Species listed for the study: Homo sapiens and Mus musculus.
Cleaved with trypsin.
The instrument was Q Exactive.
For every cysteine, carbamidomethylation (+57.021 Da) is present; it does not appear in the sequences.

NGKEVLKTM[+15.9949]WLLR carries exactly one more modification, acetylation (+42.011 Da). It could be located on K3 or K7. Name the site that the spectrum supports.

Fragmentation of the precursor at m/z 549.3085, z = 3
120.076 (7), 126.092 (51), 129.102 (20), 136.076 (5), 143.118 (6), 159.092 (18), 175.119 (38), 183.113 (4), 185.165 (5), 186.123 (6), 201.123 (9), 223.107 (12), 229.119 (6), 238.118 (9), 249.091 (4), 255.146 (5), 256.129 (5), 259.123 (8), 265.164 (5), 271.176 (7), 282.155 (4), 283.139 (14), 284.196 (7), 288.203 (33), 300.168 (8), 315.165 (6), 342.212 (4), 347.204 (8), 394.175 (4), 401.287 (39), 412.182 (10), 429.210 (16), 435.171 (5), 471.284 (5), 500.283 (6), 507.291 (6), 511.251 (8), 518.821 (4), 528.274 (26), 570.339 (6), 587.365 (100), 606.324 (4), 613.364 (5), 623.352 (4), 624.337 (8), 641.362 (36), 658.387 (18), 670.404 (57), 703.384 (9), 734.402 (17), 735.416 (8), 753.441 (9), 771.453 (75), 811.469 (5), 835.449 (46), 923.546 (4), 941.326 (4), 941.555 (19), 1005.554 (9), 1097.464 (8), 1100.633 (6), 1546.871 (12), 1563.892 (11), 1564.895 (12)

The modification is located at K7, i.e. NGKEVLK[+42.0106]TM[+15.9949]WLLR. Ion evidence (b4 at 429.210, b5 at 528.274 and b6 at 641.362) fits K7, not K3.

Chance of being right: 90%
Fragment matches: 126.09 is immonium K(ac)-NH3 | 143.12 is immonium K(ac) | 159.09 is immonium W | 175.12 is y1 | 186.12 is int. GK | 201.12 is int. EV-CO | 229.12 is int. EV | 249.09 is int. TM[+15.9949] | 256.13 is b5-NH3(2+) | 271.18 is y2-NH3 | 282.16 is b3-H2O | 283.14 is b3-NH3 | 284.20 is int. LK[+42.0106] | 288.20 is y2 | 300.17 is b3 | 315.17 is int. GKE | 401.29 is y3 | 412.18 is b4-NH3 | 429.21 is b4 | 435.17 is int. TM[+15.9949]W | 500.28 is a5 | 511.25 is b5-NH3 | 528.27 is b5 | 570.34 is y4-NH3 | 587.37 is y4 | 613.36 is a6 | 623.35 is b6-H2O | 624.34 is b6-NH3 | 641.36 is b6 | 670.40 is y5-CH4SO | 734.40 is y5 | 771.45 is y6-CH4SO | 811.47 is b7 | 835.45 is y6 | 941.56 is y7-CH4SO | 1005.55 is y7 | 1100.63 is y8-H2O